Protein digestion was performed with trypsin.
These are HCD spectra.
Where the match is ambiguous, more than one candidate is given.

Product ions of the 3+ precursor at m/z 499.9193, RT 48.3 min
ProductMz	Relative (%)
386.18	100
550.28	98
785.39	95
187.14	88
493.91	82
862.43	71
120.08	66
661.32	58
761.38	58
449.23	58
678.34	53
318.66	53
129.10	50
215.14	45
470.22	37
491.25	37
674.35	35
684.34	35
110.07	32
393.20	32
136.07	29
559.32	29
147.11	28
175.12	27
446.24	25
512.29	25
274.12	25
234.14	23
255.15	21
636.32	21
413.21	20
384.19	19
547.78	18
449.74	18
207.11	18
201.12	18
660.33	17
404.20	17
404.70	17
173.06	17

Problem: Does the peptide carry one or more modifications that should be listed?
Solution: No modification to report.

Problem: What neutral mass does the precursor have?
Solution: Using (m/z − 1.00728) × 3, the mass is 1496.736 Da.

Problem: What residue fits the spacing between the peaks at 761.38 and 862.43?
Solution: That is a gap of 101.05, so it matches threonine (T) (residue mass 101.05).

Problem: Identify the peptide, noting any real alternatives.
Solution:
#1 RNDIHTSDLSSPR | 99%

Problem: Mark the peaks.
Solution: 175.12 y1 | 446.24 y4 | 559.32 y5 | 674.35 y6 | 761.38 y7 | 862.43 y8 | 386.18 b3 | 636.32 b5 | 318.66 b5++ | 470.22 b8++ | 255.15 y2-NH3 | 547.78 y10-H2O++ | 493.91 p-H2O+++ | 110.07 immonium H

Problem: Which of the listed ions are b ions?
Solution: b3, b5 and b8.

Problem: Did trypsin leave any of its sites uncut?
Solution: 1, on the C-terminal side of R1.

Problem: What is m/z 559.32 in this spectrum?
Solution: The m/z 559.32 peak is y5, meaning the last 5 residues (LSSPR), charge 1+.